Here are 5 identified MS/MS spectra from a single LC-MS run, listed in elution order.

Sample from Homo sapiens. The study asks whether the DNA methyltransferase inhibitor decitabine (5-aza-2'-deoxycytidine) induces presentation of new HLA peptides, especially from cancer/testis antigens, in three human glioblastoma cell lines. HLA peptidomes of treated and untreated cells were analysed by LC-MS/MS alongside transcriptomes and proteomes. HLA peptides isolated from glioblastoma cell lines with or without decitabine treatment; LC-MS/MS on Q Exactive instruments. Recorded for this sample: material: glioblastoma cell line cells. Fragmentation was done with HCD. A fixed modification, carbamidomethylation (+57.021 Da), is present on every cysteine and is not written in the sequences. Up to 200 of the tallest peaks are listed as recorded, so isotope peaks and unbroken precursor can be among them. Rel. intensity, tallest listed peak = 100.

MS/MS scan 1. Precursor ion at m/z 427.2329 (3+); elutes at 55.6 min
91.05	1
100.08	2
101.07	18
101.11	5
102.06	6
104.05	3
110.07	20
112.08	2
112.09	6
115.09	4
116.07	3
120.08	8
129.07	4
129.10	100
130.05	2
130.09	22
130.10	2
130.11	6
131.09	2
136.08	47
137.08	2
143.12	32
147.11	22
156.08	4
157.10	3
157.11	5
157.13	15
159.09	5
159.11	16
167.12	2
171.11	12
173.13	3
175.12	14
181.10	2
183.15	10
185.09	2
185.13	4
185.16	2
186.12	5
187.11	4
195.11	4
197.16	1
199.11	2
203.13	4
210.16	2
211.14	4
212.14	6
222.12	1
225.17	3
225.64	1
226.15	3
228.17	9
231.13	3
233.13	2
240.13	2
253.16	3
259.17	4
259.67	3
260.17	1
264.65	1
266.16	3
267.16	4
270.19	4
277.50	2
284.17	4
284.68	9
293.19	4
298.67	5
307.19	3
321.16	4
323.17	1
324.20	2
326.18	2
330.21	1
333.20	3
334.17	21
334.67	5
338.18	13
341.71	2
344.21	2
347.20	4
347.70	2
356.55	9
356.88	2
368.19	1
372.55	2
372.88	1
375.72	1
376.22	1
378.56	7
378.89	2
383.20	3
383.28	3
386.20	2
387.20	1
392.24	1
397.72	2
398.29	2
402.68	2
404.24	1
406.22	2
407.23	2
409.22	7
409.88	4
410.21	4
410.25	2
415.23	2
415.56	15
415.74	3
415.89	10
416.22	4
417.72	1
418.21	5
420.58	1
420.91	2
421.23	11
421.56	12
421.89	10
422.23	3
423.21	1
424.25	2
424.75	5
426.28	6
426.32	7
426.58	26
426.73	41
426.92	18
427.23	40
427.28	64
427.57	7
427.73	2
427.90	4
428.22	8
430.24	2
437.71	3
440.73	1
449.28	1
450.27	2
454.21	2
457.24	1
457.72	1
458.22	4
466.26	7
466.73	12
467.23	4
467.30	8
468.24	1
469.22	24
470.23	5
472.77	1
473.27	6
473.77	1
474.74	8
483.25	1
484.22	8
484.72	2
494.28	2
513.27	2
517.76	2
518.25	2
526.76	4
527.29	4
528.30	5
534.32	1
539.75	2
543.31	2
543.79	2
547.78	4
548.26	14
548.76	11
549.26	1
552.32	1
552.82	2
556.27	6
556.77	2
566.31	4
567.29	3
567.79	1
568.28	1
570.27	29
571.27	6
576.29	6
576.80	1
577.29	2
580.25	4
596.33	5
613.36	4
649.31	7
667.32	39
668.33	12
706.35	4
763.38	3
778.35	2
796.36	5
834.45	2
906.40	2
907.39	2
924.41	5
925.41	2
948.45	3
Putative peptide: KVKQEPTMYR
Match probability: 99%
Could also be: -
Ions assigned:
101.07 → Imm-Q
101.11 → a1
102.06 → Imm-E
104.05 → Imm-M
112.09 → Imm-R-NH3
136.08 → Imm-Y
137.08 → Imm-Y M+1
157.11 → y1-H2O
175.12 → y1
210.16 → b2-H2O
211.14 → b2-NH3
228.17 → b2
298.67 → b5-NH3(2+)
307.19 → b5(2+)
321.16 → y2-NH3
334.17 → y5(2+)
334.67 → y5(2+) M+1
338.18 → y2
347.20 → b6-NH3(2+)
368.19 → internal KQE-H2O
386.20 → internal KQE
397.72 → b7-NH3(2+)
421.23 → p-H2O(3+)
421.56 → p-NH3(3+)
421.89 → p-NH3(3+) M+1
427.23 → p(3+)
467.30 → b4-NH3
469.22 → y3
470.23 → y3 M+1
483.25 → internal KQEP
517.76 → y8-H2O(2+)
526.76 → y8(2+)
567.29 → y9-H2O(2+)
567.79 → y9-H2O(2+) M+1
570.27 → y4
576.29 → y9(2+)
576.80 → y9(2+) M+1
596.33 → b5-NH3
613.36 → b5
649.31 → y5-H2O
667.32 → y5
668.33 → y5 M+1
778.35 → y6-H2O
796.36 → y6
906.40 → y7-H2O
907.39 → y7-NH3
924.41 → y7
925.41 → y7 M+1

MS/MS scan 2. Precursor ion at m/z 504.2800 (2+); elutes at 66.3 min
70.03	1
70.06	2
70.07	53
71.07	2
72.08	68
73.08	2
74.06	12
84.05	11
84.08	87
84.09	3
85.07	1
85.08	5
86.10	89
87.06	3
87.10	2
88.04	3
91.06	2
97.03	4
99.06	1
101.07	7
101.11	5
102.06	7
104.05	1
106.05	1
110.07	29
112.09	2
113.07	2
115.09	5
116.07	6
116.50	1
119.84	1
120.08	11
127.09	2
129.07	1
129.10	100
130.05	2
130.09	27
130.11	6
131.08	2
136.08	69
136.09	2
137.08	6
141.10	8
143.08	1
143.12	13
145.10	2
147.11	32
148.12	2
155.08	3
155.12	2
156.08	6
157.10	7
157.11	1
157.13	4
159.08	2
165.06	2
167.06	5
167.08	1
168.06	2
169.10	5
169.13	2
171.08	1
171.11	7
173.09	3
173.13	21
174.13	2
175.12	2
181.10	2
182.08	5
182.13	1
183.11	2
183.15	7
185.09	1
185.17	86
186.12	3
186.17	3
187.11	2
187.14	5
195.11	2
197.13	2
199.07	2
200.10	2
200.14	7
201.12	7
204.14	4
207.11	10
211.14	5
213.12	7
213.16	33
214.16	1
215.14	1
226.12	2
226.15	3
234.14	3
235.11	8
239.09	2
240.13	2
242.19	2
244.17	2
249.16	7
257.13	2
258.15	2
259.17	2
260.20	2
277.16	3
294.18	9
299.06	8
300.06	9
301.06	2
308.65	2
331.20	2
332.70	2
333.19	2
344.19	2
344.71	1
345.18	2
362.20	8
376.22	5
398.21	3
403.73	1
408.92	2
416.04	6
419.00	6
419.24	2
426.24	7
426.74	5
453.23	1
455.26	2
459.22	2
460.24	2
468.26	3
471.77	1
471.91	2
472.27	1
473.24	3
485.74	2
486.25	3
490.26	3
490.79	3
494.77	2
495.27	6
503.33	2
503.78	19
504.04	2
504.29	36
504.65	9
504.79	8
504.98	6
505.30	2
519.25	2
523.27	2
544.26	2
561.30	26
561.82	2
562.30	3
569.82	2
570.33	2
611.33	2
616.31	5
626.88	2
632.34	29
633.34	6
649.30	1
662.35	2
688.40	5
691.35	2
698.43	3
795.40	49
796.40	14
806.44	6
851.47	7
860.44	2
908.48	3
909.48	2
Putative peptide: VLYAAQQSK
Match probability: 99%
Could also be: -
Ions assigned:
72.08 → Imm-V
73.08 → Imm-V M+1
84.05 → Imm-Q-NH3
84.08 → Imm-K-NH3
85.08 → Imm-K-NH3 M+1
86.10 → Imm-L/I
87.10 → Imm-L/I M+1
101.07 → Imm-Q
101.11 → Imm-K
115.09 → internal AA-CO
129.10 → y1-H2O
130.09 → y1-NH3
130.11 → y1-H2O M+1
136.08 → Imm-Y
137.08 → Imm-Y M+1
143.08 → internal AA
147.11 → y1
148.12 → y1 M+1
185.17 → a2
186.17 → a2 M+1
200.10 → internal AQ
207.11 → internal YA-CO
213.16 → b2
214.16 → b2 M+1
234.14 → y2
235.11 → internal YA
249.16 → internal LY-CO
257.13 → internal QQ
277.16 → internal LY
344.19 → y3-H2O
345.18 → y3-NH3
362.20 → y3
376.22 → b3
398.21 → y7(2+)
473.24 → y4-NH3
490.26 → y4
495.27 → p-H2O(2+)
561.30 → y5
562.30 → y5 M+1
632.34 → y6
795.40 → y7
796.40 → y7 M+1
908.48 → y8
909.48 → y8 M+1

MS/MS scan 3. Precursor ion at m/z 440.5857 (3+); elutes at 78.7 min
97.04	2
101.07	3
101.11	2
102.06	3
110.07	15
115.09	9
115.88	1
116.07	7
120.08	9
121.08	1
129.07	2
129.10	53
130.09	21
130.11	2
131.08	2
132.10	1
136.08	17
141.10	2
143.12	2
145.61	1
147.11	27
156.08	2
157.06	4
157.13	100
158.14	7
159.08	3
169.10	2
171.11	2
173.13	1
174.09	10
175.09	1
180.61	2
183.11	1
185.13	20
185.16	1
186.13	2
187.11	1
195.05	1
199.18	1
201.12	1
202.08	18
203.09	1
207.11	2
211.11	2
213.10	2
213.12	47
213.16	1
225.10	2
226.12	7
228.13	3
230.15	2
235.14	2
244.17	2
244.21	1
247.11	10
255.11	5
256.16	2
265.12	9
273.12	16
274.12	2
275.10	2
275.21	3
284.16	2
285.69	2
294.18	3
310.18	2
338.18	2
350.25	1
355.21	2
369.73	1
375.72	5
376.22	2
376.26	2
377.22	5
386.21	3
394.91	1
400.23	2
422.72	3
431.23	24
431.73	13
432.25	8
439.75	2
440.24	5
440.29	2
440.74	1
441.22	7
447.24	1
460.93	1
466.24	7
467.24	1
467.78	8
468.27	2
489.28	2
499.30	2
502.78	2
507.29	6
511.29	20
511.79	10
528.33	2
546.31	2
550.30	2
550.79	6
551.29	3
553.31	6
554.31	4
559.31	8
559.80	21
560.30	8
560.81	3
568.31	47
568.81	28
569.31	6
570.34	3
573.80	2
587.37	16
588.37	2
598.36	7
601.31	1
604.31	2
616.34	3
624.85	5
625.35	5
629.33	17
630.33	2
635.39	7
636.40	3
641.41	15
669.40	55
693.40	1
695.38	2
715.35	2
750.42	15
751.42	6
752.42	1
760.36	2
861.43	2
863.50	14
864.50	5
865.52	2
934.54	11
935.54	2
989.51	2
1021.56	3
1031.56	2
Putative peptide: ALNSAIDKMTKK
Match probability: 99%
Could also be: -
Ions assigned:
101.11 → Imm-K
129.10 → y1-H2O
130.09 → y1-NH3
130.11 → y1-H2O M+1
131.08 → internal SA-CO
147.11 → y1
157.13 → a2
158.14 → a2 M+1
159.08 → internal SA
174.09 → internal NS-CO
185.13 → b2
186.13 → b2 M+1
202.08 → internal NS
203.09 → internal NS M+1
228.13 → internal LN
230.15 → internal TK
255.11 → internal NSA-H2O
273.12 → internal NSA
274.12 → internal NSA M+1
275.21 → y2
375.72 → y6(2+)
376.22 → y6(2+) M+1
376.26 → y3
386.21 → b4
432.25 → y7(2+)
467.78 → y8(2+)
468.27 → y8(2+) M+1
489.28 → y4-H2O
502.78 → y9-NH3(2+)
507.29 → y4
511.29 → y9(2+)
511.79 → y9(2+) M+1
553.31 → b6-NH3
554.31 → b6-NH3 M+1
559.31 → y10-H2O(2+)
559.80 → y10-NH3(2+)
560.30 → y10-NH3(2+) M+1
560.81 → y10-NH3(2+) M+2
568.31 → y10(2+)
568.81 → y10(2+) M+1
616.34 → y11-NH3(2+)
624.85 → y11(2+)
625.35 → y11(2+) M+1
635.39 → y5
636.40 → y5 M+1
750.42 → y6
863.50 → y7
864.50 → y7 M+1
934.54 → y8
935.54 → y8 M+1
1021.56 → y9

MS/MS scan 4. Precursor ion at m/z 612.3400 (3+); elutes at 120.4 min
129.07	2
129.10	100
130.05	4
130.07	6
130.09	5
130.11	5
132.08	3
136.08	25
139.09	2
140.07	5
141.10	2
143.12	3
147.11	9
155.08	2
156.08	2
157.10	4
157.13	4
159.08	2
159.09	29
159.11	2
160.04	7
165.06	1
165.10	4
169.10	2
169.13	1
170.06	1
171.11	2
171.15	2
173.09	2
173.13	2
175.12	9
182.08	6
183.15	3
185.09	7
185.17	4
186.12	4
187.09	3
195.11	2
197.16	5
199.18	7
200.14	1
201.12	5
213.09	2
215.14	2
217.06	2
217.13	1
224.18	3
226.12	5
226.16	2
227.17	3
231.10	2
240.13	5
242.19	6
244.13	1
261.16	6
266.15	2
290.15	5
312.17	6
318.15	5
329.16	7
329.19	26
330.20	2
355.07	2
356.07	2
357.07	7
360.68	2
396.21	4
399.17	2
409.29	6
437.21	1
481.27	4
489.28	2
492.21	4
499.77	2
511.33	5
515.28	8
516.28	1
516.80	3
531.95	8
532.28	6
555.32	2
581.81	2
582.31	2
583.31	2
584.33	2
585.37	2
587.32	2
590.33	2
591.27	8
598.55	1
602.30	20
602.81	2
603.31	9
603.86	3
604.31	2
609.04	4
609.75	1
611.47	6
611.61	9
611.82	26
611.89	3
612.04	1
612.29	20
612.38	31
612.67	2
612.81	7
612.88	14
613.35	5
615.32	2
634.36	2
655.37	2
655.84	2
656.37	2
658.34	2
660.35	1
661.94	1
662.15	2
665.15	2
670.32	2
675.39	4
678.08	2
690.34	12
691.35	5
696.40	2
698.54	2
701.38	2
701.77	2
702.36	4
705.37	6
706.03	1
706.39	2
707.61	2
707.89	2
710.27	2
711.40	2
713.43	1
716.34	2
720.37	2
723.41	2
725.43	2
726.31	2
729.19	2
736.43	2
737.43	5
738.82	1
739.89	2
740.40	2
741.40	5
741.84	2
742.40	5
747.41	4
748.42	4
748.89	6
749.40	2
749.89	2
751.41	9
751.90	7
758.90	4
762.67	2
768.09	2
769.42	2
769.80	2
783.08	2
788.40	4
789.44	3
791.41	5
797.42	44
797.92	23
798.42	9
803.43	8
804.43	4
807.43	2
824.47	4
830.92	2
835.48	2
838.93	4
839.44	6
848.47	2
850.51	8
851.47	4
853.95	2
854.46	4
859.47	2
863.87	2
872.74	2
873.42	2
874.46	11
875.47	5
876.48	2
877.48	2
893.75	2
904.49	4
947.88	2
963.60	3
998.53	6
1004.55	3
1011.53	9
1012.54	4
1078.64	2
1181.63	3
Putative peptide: KLPSVEGLHAIVVSDRD
Match probability: 99%
Could also be: -
Ions assigned:
224.18 → b2-H2O
242.19 → b2
290.15 → y2
437.21 → internal EGLH
481.27 → b9(2+)
492.21 → y4
516.80 → b10(2+)
531.95 → y15(3+)
532.28 → y15(3+) M+1
583.31 → internal PSVEGL
591.27 → y5
655.84 → y12(2+)
690.34 → y6
691.35 → y6 M+1
705.37 → y13(2+)
711.40 → b7
739.89 → y14-H2O(2+)
748.89 → y14(2+)
788.40 → y15-H2O(2+)
797.42 → y15(2+)
797.92 → y15(2+) M+1
798.42 → y15(2+) M+2
803.43 → y7
804.43 → y7 M+1
824.47 → b8
851.47 → b16(2+)
853.95 → y16(2+)
874.46 → y8
875.47 → y8 M+1
1011.53 → y9
1012.54 → y9 M+1
1181.63 → y11

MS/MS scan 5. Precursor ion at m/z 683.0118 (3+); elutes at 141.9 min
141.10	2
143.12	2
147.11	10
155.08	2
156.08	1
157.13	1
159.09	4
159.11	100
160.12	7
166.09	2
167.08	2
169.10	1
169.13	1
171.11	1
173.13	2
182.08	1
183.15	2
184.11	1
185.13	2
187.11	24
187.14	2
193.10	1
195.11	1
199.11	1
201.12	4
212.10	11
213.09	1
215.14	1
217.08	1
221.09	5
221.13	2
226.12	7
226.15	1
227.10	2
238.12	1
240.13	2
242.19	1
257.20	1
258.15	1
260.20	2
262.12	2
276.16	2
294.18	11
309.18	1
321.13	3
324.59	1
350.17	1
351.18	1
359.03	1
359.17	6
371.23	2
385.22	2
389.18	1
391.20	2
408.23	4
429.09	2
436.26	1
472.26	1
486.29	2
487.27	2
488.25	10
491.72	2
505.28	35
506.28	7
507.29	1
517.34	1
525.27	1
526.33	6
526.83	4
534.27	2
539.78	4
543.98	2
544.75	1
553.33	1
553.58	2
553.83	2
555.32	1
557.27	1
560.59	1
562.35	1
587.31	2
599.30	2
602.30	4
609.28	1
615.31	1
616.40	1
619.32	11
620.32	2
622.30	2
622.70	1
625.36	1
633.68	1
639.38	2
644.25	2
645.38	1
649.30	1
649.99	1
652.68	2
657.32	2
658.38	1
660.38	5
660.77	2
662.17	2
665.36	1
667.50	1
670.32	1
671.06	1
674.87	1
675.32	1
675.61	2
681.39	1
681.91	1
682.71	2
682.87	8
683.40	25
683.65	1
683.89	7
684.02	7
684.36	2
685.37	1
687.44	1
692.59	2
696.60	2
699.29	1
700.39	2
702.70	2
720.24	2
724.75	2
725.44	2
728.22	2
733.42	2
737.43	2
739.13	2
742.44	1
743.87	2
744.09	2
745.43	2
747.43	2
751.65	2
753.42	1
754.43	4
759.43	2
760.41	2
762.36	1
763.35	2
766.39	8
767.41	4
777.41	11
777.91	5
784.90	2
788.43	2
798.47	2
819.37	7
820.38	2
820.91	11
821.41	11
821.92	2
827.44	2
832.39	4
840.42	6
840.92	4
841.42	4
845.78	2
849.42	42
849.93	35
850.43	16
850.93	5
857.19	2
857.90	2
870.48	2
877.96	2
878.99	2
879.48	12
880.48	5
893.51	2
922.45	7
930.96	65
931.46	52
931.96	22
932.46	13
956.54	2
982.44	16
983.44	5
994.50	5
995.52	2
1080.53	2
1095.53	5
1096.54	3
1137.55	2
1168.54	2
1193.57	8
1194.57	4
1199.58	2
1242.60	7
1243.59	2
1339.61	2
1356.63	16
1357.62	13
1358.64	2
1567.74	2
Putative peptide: SVYGSGQRAFDLFNPNFK
Match probability: 99%
Could also be: -
Ions assigned:
147.11 → y1
159.11 → a2
160.12 → a2 M+1
169.10 → b2-H2O
184.11 → internal NP-CO
187.11 → b2
193.10 → internal YG-CO
212.10 → internal NP
221.09 → internal YG
262.12 → internal FN
294.18 → y2
350.17 → b3
359.17 → internal FNP
389.18 → b4-H2O
391.20 → y3-NH3
408.23 → y3
472.26 → internal LFNP
487.27 → y4-H2O
488.25 → y4-NH3
505.28 → y4
506.28 → y4 M+1
507.29 → y4 M+2
602.30 → y5-NH3
619.32 → y5
620.32 → y5 M+1
766.39 → y6
820.91 → y14(2+)
821.41 → y14(2+) M+1
821.92 → y14(2+) M+2
840.42 → y15-H2O(2+)
840.92 → y15-H2O(2+) M+1
841.42 → y15-H2O(2+) M+2
849.42 → y15(2+)
849.93 → y15(2+) M+1
850.43 → y15(2+) M+2
850.93 → y15(2+) M+3
879.48 → y7
880.48 → y7 M+1
922.45 → y16-NH3(2+)
930.96 → y16(2+)
931.46 → y16(2+) M+1
931.96 → y16(2+) M+2
932.46 → y16(2+) M+3
994.50 → y8
1168.54 → b11